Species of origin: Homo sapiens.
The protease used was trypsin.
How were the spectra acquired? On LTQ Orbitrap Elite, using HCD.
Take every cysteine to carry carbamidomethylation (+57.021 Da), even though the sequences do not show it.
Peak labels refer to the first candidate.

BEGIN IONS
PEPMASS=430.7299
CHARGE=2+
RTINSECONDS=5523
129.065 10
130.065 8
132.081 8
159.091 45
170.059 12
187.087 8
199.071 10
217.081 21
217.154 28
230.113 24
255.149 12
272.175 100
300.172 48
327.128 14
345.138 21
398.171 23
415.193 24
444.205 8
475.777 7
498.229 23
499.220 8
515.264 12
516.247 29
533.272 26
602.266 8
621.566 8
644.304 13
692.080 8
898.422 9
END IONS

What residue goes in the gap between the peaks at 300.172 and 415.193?
A difference of 115.021 is observed; it matches aspartate (D), residue mass 115.027.

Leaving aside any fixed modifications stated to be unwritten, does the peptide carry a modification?
No modifications to list.

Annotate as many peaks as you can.
y2 +VV 217.15
b2 +WI 300.17
b3 +D 415.19
b4 +T 516.25
b5 +Q 644.30
b4-H2O 498.23
a2 272.18
int. DT-H2O 199.07
int. DT 217.08
int. TQ 230.11
int. DTQ-H2O 327.13
int. DTQ 345.14
int. DTQV 444.21
Imm-W 159.09

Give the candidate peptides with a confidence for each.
{"WIDTQVV": "highly likely"}

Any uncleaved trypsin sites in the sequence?
No missed cleavages.